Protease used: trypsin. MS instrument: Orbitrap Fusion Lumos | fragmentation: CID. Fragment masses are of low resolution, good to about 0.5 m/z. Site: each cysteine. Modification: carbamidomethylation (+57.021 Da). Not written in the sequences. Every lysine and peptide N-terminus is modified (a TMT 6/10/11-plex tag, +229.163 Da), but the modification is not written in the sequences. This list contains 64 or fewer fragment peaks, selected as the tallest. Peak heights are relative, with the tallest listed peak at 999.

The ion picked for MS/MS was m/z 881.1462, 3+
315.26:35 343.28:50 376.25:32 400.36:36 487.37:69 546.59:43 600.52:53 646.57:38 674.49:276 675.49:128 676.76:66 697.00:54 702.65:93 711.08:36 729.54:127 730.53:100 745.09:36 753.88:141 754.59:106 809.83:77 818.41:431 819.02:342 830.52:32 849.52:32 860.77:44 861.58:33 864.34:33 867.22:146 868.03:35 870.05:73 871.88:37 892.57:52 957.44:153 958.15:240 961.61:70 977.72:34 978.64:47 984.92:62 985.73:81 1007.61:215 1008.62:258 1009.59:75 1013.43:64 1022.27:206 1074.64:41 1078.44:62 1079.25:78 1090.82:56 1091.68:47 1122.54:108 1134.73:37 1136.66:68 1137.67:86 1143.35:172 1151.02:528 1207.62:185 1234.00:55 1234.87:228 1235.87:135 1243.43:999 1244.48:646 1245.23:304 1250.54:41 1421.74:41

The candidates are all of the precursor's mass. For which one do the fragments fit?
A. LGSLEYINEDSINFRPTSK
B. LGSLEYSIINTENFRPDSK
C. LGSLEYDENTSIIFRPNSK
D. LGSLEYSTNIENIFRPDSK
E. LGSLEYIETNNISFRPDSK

Pick C, LGSLEYDENTSIIFRPNSK. Series b and y, matched ions: 11 for A, 12 for B, 19 for C, 13 for D and 16 for E.

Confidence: very strong
Fragment ions: 315.26 a1, 343.28 b1, 376.25 y1, 400.36 b2, 487.37 b3, 600.52 b4, 674.49 y4, 675.49 y4 iso1, 711.08 b11-H2O^2, 729.54 b5, 753.88 y11^2, 818.41 y12^2, 830.52 y5, 892.57 b6, 957.44 y14^2, 977.72 y6, 1007.61 b7, 1078.44 y16^2, 1090.82 y7, 1091.68 y7 iso1, 1136.66 b8, 1250.54 b9, 1421.74 b11-NH3